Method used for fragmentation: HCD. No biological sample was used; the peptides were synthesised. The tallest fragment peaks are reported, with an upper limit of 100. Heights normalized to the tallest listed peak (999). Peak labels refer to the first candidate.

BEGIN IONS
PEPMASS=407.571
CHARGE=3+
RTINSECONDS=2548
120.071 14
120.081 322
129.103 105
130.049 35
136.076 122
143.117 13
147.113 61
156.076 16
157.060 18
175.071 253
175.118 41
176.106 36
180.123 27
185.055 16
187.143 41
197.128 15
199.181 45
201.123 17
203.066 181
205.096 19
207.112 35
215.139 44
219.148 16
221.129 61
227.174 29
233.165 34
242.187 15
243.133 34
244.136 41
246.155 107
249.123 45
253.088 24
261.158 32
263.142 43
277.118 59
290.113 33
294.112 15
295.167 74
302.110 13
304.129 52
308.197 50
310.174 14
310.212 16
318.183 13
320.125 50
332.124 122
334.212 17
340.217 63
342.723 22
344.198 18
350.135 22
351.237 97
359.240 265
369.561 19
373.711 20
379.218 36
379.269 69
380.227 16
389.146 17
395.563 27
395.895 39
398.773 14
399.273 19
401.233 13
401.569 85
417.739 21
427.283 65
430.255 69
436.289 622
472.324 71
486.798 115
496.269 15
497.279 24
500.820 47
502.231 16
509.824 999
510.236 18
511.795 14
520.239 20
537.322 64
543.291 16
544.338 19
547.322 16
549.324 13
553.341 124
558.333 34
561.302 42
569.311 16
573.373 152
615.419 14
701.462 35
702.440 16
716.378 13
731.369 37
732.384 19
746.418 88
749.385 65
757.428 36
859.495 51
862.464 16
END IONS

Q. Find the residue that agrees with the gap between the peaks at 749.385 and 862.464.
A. Gap of 113.079 observed, consistent with residue mass 113.084 for leucine or isoleucine (L/I).

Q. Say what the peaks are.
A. y1 +R 175.118; y2 +A 246.155; y3 +L 359.240; y3++ 180.123; y4 +L 472.324; y5 +T 573.373; y6 +K 701.462; y6++ 351.237; y8++ +GL 436.289; y9++ +F 509.824; y9+++ 340.217; y10++ +S 553.341; b2 +DS 203.066; b3 +F 350.135; b5 +GL 520.239; b7 +KT 749.385; b8 +L 862.464; y6-NH3++ 342.723; y7-H2O++ 398.773; y8-H2O++ 427.283; y9-H2O++ 500.820; y10-H2O++ 544.338; b2-H2O 185.055; b3-H2O 332.124; b4-H2O 389.146; b5-H2O 502.231; b7-H2O 731.369; a2 175.071; prec-H2O+++ 401.569; internal TL-CO 187.143; internal TL-H2O 197.128; internal LL-CO 199.181; internal FG 205.096; internal TL 215.139; internal LL 227.174; internal LK 242.187; internal FGL 318.183; Imm-F 120.081

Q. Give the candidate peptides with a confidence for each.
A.
1. DSFGLKTLLAR, 99%